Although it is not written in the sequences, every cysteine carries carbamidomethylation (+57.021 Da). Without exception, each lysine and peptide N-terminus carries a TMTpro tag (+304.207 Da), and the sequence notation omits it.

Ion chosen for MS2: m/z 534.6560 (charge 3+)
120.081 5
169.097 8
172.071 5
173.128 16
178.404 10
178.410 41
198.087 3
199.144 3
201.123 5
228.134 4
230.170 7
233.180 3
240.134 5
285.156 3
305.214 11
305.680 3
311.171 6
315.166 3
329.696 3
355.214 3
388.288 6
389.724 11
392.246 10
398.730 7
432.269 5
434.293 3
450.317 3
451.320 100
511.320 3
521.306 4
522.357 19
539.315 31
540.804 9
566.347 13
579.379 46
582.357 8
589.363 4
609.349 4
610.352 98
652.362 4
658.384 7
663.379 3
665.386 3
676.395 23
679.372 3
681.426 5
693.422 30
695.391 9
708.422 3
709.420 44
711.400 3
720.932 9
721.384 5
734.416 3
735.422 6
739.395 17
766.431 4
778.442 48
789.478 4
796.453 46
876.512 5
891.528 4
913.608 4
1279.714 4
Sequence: SFAVSLNGAK [0.99]
Calculated monoisotopic mass: 1600.9434 Da; Protein: Filamin-A (FLNA, P21333); Protein's organism: Homo sapiens; Measured neutral mass: 1600.946 Da
Assignments: immonium F 120.081; internal NG 172.071; internal SL-28 173.128; internal SL 201.123; internal LN 228.134; internal LNG 285.156; cleaved tag 305.214; internal SLN 315.166; b1 392.246; y1-17 434.293; y1 451.320; a2 511.320; b2-18 521.306; y2 522.357; b2 539.315; y3 579.379; a3 582.357; b3 610.352; y4-17 676.395; a4 681.426; y4 693.422; b4 709.420; b5-18 778.442; y5-17 789.478; b5 796.453; y6-17 876.512; b6-18 891.528

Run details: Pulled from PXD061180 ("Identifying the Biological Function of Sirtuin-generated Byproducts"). Species: Homo sapiens. Conditions of this sample: strain: HCT116; material: cell lysate; extract: soluble fraction after 48-58 °C heat gradient; multiplexed treatments: water control, O-acetyl-ADP-ribose, ADP-ribose, nicotinamide, NAD, AMP (1 mM each). Protease for the digest: trypsin. Fragment spectra were generated by HCD and measured on Orbitrap Fusion Lumos.